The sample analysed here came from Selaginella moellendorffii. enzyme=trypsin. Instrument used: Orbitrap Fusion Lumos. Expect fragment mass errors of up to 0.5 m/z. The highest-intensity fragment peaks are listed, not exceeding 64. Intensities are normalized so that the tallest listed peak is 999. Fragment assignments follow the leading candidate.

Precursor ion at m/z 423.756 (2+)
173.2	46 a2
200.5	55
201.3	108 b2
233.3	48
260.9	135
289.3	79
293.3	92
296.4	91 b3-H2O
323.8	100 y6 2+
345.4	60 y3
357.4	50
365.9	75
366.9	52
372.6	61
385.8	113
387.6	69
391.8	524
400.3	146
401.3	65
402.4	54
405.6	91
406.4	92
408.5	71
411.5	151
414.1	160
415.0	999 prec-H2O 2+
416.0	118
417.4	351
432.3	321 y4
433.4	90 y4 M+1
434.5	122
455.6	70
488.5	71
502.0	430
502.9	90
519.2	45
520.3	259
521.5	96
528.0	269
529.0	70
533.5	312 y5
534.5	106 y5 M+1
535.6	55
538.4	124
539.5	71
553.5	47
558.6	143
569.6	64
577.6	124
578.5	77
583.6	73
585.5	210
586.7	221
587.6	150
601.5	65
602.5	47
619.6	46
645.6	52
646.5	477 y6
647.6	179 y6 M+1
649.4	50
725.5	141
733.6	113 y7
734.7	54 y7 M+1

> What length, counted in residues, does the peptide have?
Number of residues: 8.

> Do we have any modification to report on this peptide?
No modifications to list.

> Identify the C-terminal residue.
That is arginine (R).

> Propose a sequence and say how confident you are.
  LSLTSLGR - 95%

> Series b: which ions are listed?
b2.